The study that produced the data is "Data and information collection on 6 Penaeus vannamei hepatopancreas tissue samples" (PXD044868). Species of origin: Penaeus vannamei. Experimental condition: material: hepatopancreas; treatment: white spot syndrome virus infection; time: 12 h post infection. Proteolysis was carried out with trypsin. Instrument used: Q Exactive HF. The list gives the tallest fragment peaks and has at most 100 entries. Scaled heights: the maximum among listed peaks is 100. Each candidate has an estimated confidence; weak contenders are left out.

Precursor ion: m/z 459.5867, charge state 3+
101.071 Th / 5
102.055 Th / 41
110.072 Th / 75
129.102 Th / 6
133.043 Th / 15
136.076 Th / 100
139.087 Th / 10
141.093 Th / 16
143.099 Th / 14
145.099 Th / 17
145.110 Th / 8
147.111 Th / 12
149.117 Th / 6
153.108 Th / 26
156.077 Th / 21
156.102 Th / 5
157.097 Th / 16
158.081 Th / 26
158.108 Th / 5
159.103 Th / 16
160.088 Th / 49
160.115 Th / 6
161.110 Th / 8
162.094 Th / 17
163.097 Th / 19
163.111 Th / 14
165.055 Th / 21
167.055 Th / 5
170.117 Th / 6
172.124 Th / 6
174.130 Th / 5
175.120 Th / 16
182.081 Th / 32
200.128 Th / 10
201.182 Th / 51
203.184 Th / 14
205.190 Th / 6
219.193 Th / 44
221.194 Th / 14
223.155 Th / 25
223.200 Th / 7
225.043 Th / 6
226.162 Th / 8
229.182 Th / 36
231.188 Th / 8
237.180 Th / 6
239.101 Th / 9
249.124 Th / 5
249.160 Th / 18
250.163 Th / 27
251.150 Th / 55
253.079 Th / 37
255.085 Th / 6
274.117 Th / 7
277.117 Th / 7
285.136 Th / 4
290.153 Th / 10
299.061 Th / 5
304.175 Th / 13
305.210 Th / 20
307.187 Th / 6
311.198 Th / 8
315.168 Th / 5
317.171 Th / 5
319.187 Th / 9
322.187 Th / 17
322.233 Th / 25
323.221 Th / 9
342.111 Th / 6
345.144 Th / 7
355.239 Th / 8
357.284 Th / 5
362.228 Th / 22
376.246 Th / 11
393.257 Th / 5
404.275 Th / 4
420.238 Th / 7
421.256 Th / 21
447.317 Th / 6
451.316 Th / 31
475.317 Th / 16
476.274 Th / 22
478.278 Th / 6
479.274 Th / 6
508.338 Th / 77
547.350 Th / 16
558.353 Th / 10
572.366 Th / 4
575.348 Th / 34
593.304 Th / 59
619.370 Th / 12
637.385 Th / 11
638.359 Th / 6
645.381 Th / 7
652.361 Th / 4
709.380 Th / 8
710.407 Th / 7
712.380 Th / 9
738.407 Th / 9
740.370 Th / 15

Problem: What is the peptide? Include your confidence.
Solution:
1. HLAVGDFEGK[+304.2054] (prob. 99%)

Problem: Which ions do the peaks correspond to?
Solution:
- imm E, 102.055
- imm H, 110.072
- a2, 223.155
- y1++, 226.162
- b2, 251.150
- b3-H2O, 304.175
- tag ion, 305.210
- b3, 322.187
- a4, 393.257
- b4, 421.256
- y1, 451.316
- b5, 478.278
- y2, 508.338
- b6, 593.304
- y3-H2O, 619.370
- y3, 637.385
- a7, 712.380
- b7, 740.370

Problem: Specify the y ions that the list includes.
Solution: y1, y2 and y3.

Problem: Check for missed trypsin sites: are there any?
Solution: There are none.